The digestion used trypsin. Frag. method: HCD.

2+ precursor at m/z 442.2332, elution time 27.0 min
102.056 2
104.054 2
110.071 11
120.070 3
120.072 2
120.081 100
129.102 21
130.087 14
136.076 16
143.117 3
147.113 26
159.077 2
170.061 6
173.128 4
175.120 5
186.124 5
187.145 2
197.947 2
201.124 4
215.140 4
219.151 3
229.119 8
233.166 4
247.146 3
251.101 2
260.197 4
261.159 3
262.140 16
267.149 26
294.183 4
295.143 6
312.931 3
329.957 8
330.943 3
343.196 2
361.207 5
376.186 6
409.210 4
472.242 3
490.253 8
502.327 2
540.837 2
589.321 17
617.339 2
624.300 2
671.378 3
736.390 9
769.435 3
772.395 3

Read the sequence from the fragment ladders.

Precursor (2+) at m/z 442.2332: neutral mass 882.452 Da.

y ions, from the C-terminus, starting at water plus a proton (19.018):
y1 147.113: +128.095 = K
y2 262.140: +115.027 = D
y3 361.207: +99.067 = V
y4 490.253: +129.046 = E
y5 589.321: +99.068 = V
y6 736.390: +147.069 = F
Intact peptide (MH+) less the final y ion: 147.07 = F

Assigned peptide FFVEVDK, theoretical mass 882.449 Da.

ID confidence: confident
Fragment annotation: [(147.113, "y_1"), (262.140, "y_2"), (361.207, "y_3"), (490.253, "y_4"), (589.321, "y_5"), (736.390, "y_6"), (295.143, "b_2"), (129.102, "y_1-H2O"), (130.087, "y_1-NH3"), (343.196, "y_3-H2O"), (472.242, "y_4-H2O"), (267.149, "a_2"), (201.124, "internal-VE-CO"), (219.151, "internal-FV-CO"), (229.119, "internal-VE"), (247.146, "internal-FV"), (376.186, "internal-FVE"), (102.056, "Imm-E"), (120.081, "Imm-F")]